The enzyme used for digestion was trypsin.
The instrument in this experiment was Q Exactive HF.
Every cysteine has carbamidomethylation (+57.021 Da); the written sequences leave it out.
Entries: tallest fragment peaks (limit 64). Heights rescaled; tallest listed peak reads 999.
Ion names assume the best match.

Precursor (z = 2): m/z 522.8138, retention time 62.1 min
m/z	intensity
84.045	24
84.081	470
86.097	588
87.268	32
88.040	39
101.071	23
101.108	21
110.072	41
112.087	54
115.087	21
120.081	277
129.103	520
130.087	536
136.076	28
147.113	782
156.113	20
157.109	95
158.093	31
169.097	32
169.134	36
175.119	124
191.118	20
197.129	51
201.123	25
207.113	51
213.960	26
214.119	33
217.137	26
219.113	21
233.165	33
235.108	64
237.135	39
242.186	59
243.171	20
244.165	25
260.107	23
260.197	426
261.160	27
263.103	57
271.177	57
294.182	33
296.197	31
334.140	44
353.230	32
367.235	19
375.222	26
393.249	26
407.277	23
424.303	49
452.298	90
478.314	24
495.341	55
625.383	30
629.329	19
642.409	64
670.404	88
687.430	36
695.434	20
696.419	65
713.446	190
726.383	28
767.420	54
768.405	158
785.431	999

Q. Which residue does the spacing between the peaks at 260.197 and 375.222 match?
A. Measured gap 115.025 versus residue mass 115.027: a match to aspartate (D).

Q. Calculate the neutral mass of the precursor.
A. With 1.00728 as the proton mass, (m/z − 1.00728) × 2 = 1043.613 Da.

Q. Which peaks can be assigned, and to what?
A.
147.11	y1 +K
260.20	y2 +I
375.22	y3 +D
353.23	b3 +RPV
452.30	b4 +V
670.40	b6 +AF
785.43	b7 +D
129.10	y1-H2O
130.09	y1-NH3
242.19	y2-H2O
243.17	y2-NH3
237.14	b2-NH3
767.42	b7-H2O
768.41	b7-NH3
424.30	a4
642.41	a6
169.13	int. PV-CO
191.12	int. AF-CO
197.13	int. PV
219.11	int. AF
235.11	int. FD-CO
263.10	int. FD
296.20	int. PVV
334.14	int. AFD
367.24	int. PVVA
629.33	int. PVVAFD
84.08	immonium K-NH3
86.10	immonium L/I
88.04	immonium D
101.11	immonium K
112.09	immonium R-NH3
120.08	immonium F

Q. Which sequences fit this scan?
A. RPVVAFDIK, very strong, 99%

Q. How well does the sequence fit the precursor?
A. Error +0.3 ppm vs. calculated m/z 522.8137.